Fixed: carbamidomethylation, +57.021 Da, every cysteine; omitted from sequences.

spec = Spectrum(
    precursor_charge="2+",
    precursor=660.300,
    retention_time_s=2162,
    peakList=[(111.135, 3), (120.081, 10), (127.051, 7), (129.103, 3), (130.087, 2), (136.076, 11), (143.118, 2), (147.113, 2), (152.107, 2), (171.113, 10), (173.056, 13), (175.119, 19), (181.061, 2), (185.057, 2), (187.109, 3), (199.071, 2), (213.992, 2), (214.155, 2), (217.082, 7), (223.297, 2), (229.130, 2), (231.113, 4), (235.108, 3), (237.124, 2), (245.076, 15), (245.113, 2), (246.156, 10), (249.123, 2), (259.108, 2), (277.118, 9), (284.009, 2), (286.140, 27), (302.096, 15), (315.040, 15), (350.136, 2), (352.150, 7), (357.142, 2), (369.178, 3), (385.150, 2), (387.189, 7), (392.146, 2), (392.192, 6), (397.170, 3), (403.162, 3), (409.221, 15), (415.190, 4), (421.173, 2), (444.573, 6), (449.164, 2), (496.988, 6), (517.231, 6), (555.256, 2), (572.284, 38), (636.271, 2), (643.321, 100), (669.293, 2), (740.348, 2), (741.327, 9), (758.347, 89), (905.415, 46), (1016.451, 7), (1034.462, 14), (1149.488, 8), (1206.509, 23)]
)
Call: IGDEFN[Deamidated]AYYAR
Match confidence: near certain, 99%
PTMs: deamidation on N6
Elemental formula: C60H82N14O20
Bonds covered: 10 of 10
Protein: Bcl-2-like protein 11 (BCL2L11, O43521)
Protein positions: 155-165
Precursor neutral mass: 1318.585 Da
Peaks accounted for: 175.12 [y1] | 246.16 [y2] | 409.22 [y3] | 572.28 [y4] | 643.32 [y5] | 758.35 [y6] | 905.42 [y7] | 1034.46 [y8] | 1149.49 [y9] | 1206.51 [y10] | 171.11 [b2] | 286.14 [b3] | 229.13 [y2-NH3] | 392.19 [y3-NH3] | 555.26 [y4-NH3] | 741.33 [y6-NH3] | 1016.45 [y8-H2O] | 397.17 [b4-H2O] | 143.12 [a2] | 173.06 [internal GD] | 217.08 [internal DE-CO] | 235.11 [internal AY] | 245.08 [internal DE] | 249.12 [internal EF-CO] | 259.11 [internal EF-H2O] | 277.12 [internal EF] | 302.10 [internal GDE] | 350.14 [internal N[Deamidated]AY] | 392.15 [internal DEF] | 449.16 [internal GDEF] | 120.08 [imm. F] | 136.08 [imm. Y]

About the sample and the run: The analysed material came from Homo sapiens. The enzyme used for digestion was trypsin. For these spectra the fragmentation method was HCD.